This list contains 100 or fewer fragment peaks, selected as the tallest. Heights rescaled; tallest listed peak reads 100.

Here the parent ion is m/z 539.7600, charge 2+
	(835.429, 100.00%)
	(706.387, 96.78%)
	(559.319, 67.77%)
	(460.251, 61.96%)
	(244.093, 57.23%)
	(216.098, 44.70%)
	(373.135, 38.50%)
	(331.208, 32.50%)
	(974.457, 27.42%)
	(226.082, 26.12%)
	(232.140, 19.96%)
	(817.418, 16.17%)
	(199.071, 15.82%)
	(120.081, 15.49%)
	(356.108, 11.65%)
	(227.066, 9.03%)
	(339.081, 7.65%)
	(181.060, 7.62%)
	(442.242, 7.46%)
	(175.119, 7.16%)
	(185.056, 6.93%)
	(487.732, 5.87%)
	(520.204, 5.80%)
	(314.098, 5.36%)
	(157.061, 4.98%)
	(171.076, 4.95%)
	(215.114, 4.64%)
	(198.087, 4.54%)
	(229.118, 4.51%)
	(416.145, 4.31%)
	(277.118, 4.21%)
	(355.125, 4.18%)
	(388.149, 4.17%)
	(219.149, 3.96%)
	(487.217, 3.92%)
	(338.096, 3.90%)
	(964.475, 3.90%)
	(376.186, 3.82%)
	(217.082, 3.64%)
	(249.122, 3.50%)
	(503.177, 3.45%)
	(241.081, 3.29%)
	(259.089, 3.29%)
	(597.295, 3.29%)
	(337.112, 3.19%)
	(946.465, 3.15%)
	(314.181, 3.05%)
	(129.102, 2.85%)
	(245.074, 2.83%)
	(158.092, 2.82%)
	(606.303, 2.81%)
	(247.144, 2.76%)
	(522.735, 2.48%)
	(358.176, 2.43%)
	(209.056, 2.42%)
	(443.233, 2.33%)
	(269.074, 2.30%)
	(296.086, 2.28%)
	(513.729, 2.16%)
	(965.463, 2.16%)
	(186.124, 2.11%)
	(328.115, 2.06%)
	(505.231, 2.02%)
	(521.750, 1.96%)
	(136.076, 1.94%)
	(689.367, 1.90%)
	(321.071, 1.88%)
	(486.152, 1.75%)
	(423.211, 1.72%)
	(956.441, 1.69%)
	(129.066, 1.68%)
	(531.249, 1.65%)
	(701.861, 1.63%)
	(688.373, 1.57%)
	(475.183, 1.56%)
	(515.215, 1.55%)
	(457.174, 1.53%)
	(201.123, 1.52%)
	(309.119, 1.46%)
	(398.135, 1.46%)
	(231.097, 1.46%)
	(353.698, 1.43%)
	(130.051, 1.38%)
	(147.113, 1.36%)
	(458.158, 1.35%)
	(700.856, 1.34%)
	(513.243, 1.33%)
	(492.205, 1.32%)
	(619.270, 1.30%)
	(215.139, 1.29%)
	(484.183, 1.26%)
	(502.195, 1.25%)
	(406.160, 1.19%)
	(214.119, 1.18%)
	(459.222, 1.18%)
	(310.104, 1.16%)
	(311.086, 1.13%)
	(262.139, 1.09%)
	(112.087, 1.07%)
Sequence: NEEFVEVGR (99%)
Molecular formula: C46H71N13O17
Calculated mass: 1077.5091 Da
Precursor mass error: -3.4 ppm
Intensity explained: 79%
Bond coverage: 8 of 8
Taxon: Homo sapiens
Precursor neutral mass: 1077.505 Da
Fragment assignments: 112.09 -> Imm-R-NH3, 120.08 -> Imm-F, 158.09 -> y1-NH3+, 175.12 -> y1+, 201.12 -> int(VE-CO), 215.11 -> y2-NH3+, 216.10 -> a2+, 219.15 -> int(FV-CO), 226.08 -> b2-H2O+, 227.07 -> b2-NH3+, 229.12 -> int(VE), 232.14 -> y2+, 244.09 -> b2+, 247.14 -> int(FV), 249.12 -> int(EF-CO), 277.12 -> int(EF), 314.18 -> y3-NH3+, 331.21 -> y3+, 353.70 -> y6++, 355.13 -> b3-H2O+, 356.11 -> b3-NH3+, 358.18 -> int(EFV-H2O), 373.14 -> b3+, 376.19 -> int(EFV), 388.15 -> int(EEF-H2O), 406.16 -> int(EEF), 442.24 -> y4-H2O+, 460.25 -> y4+, 492.21 -> a4+, 502.20 -> b4-H2O+, 503.18 -> b4-NH3+, 505.23 -> int(EEFV), 520.20 -> b4+, 531.25 -> precursor-NH3++, 559.32 -> y5+, 619.27 -> b5+, 688.37 -> y6-H2O+, 689.37 -> y6-NH3+, 706.39 -> y6+, 817.42 -> y7-H2O+, 835.43 -> y7+, 946.47 -> y8-H2O+, 964.48 -> y8+

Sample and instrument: Sampled organism(s): Homo sapiens. Dissociation method: HCD.